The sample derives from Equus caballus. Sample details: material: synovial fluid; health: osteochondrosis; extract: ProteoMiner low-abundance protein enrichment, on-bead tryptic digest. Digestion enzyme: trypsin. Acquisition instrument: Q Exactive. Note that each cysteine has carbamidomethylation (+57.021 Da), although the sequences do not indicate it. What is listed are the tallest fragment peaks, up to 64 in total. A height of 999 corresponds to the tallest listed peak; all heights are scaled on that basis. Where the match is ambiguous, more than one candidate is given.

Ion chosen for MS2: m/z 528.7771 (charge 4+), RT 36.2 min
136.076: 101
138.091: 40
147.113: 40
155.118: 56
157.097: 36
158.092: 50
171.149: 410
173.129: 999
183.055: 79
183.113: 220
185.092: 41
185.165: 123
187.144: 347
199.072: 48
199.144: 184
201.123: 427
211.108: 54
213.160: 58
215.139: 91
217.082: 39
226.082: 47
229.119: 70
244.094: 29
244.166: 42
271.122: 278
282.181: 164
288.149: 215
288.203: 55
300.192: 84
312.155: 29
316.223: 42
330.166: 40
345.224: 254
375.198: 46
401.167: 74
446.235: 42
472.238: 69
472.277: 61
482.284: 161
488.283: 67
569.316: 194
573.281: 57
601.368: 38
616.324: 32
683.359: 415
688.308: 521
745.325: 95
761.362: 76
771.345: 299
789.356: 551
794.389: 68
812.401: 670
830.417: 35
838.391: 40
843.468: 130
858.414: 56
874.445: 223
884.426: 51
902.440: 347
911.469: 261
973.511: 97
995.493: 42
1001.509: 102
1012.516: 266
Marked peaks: 288.20 y2 +LR | 345.22 y3 +G | 482.28 y4 +H | 569.32 y5 +S | 683.36 y6 +N | 812.40 y7 +E | 911.47 y8 +V | 1012.52 y9 +T | 288.15 b2 +MR | 472.24 b4 +PS | 573.28 b5 +T | 688.31 b6 +D | 789.36 b7 +T | 902.44 b8 +L | 1001.51 b9 +V | 158.09 y1-NH3 | 794.39 y7-H2O | 995.49 y9-NH3 | 271.12 b2-NH3 | 771.35 b7-H2O | 761.36 a7 | 874.45 a8 | 973.51 a9 | 157.10 int. PS-CO | 171.15 int. VV-CO | 173.13 int. VT-CO | 183.11 int. VT-H2O | 185.09 int. PS | 185.17 int. LV-CO | 187.14 int. TL-CO | 199.07 int. TD-H2O | 199.14 int. VV | 201.12 int. VT | 211.11 int. VE-H2O | 213.16 int. LV | 215.14 int. TL | 217.08 int. TD | 226.08 int. EN-H2O | 229.12 int. VE | 244.09 int. EN | 282.18 int. VVT-H2O | 300.19 int. VVT | 312.16 int. DTL-H2O | 330.17 int. DTL | 401.17 int. PSTD
Putative IDs:
* MRPSTDTLVVTVENSHGLR - 0.99
PTMs: none
Formula: C88H150N28O30S
Calculated mass: 2111.0793 Da
Share of listed intensity explained: 89%
Bond coverage: 15 of 18
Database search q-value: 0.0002
Source protein: C4a anaphylatoxin (LOC100059239, A0A9L0R7H5)
Species: Equus caballus
Residues whose order the peaks leave open: M1-R2, P3-S4, L18-R19